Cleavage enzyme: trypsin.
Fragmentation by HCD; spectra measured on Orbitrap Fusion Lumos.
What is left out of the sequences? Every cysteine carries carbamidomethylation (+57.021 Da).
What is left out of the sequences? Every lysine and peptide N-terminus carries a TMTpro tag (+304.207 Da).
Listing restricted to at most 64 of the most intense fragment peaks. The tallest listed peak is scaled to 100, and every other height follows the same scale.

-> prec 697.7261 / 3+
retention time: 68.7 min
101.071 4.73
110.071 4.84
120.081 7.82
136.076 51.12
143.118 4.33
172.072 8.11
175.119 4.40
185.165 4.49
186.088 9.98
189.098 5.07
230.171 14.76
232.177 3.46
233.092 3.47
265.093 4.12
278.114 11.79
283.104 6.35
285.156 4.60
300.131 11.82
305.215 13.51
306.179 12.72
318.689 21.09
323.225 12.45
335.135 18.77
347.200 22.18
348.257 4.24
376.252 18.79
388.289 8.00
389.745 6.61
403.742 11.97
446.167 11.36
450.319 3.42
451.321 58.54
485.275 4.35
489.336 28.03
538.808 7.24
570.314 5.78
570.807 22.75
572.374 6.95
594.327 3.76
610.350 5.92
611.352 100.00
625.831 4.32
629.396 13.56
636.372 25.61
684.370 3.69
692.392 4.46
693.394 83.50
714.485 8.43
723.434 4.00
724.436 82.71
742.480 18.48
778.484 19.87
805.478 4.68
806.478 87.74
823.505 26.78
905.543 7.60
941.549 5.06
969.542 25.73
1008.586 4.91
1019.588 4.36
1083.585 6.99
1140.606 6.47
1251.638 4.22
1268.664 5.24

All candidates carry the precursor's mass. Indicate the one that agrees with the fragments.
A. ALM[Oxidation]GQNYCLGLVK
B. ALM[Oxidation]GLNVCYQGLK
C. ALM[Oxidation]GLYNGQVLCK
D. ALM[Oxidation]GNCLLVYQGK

Selected: C, ALM[Oxidation]GLYNGQVLCK. b and y ions with a match: 5 for A, 7 for B, 15 for C and 5 for D.

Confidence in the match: secure, 99%
Peak labels:
mz,ion
611.352,y2
806.478,b5
693.394,b4
724.436,y3
451.321,y1
136.076,imm Y
489.336,b2
823.505,y4
969.542,b6
636.372,b3
778.484,a5
376.252,b1
335.135,internal YNG
742.480,b5-CH4SO
629.396,b4-CH4SO
305.215,tag ion
306.179,y2++
403.742,y4-NH3++
300.131,internal NGQ
278.114,internal YN
186.088,internal GQ
172.072,internal NG
905.543,b6-CH4SO
1083.585,b7
572.374,b3-CH4SO
1140.606,b8
1268.664,b9
941.549,a6
1008.586,y6
101.071,imm Q
285.156,internal GQV
1019.588,b7-CH4SO
348.257,a1
1251.638,b9-NH3
594.327,y2-NH3